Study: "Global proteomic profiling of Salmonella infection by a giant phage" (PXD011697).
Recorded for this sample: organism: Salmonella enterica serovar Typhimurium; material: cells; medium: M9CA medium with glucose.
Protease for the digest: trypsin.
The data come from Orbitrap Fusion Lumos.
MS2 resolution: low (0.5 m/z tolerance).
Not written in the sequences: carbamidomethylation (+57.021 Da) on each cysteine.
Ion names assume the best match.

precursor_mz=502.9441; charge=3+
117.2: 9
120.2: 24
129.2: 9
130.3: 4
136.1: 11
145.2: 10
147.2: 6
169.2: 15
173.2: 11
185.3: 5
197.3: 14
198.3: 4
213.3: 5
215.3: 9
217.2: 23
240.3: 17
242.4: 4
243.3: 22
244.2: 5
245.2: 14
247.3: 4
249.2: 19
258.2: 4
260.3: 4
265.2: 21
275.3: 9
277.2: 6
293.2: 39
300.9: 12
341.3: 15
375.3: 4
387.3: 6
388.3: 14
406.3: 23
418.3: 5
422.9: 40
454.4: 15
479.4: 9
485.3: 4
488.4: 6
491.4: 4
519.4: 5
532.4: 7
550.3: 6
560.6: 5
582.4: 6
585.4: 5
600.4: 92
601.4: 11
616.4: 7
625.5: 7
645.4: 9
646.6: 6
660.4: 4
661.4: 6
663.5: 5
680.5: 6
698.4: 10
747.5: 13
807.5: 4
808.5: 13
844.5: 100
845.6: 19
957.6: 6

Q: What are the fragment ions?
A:
147.2 y1 +K
260.3 y2 +L
388.3 y3 +K
600.4 y5 +PD
300.9 y5²⁺
747.5 y6 +F
844.5 y7 +P
422.9 y7²⁺
957.6 y8 +I
479.4 y8²⁺
625.5 y10²⁺ +EY
145.2 b2 +GS
258.2 b3 +I
387.3 b4 +E
550.3 b5 +Y
663.5 b6 +I
454.4 b8²⁺ +PF
129.2 y1-H2O
243.3 y2-NH3
485.3 y4-H2O
582.4 y5-H2O
240.3 b3-H2O
532.4 b5-H2O
645.4 b6-H2O
120.2 F immonium
136.1 Y immonium
601.4 y5+i
845.6 y7+i

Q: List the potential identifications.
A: GSIEYIPFPDKLK, high

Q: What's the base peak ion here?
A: For m/z 844.5, the assignment is y7: the last 7 residues (PFPDKLK), charge 1+.

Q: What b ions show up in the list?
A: b2, b3, b4, b5, b6 and b8.

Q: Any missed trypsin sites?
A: 1 missed, following K11.